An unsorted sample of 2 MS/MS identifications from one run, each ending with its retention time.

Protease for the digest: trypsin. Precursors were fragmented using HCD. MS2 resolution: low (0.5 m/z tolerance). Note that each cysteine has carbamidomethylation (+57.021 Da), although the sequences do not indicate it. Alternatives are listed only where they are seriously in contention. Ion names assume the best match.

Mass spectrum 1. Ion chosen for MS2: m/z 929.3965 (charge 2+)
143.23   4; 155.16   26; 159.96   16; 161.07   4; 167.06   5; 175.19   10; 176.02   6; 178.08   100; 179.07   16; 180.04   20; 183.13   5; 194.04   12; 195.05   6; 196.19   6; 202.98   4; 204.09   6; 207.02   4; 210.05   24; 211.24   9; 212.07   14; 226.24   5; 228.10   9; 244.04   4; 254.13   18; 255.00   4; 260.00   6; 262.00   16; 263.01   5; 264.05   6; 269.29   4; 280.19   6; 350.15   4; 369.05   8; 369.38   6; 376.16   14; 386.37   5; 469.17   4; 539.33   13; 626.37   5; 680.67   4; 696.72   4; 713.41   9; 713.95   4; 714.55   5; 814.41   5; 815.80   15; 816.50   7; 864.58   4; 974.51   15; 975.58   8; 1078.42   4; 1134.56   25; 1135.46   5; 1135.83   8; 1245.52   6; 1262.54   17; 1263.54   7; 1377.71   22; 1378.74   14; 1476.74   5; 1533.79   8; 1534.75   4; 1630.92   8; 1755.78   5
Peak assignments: 175.19 -> y1 +R, 376.16 -> y3 +SN, 539.33 -> y4 +Y, 626.37 -> y5 +S, 713.41 -> y6 +S, 814.41 -> y7 +T, 974.51 -> y8 +C, 1134.56 -> y9 +C, 1262.54 -> y10 +Q, 1377.71 -> y11 +D, 1476.74 -> y12 +V, 1533.79 -> y13 +G, 1630.92 -> y14 +P, 815.80 -> y14++, 228.10 -> b2 +IN, 1245.52 -> y10-NH3, 210.05 -> b2-H2O, 975.58 -> y8 isotope, 1135.46 -> y9 isotope, 1263.54 -> y10 isotope, 1378.74 -> y11 isotope, 1534.75 -> y13 isotope
Peptide: INPGVDQCCTSSYSNR (near certain)
RT: 32.9 min

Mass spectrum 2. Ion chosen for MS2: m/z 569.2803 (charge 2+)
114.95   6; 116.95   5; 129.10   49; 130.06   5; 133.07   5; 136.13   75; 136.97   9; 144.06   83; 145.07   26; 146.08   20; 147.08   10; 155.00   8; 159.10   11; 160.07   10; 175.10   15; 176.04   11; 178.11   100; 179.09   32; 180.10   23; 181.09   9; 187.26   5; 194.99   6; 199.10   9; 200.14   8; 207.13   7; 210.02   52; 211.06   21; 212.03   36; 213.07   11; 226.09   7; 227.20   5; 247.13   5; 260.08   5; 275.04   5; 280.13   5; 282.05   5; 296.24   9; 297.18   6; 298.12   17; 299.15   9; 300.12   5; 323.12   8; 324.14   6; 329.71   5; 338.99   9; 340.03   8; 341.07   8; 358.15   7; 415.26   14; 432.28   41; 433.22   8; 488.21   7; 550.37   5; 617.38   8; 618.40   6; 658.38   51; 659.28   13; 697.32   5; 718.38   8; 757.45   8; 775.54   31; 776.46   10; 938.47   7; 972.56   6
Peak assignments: 175.10 -> y1 +R, 488.21 -> y4 +ALE, 617.38 -> y5 +E, 718.38 -> y6 +T, 775.54 -> y7 +G, 938.47 -> y8 +Y, 129.10 -> b2 +AG, 757.45 -> y7-H2O, 136.13 -> imm Y, 776.46 -> y7 isotope
Peptide: AGAYGTEALER (near certain)
RT: 35.1 min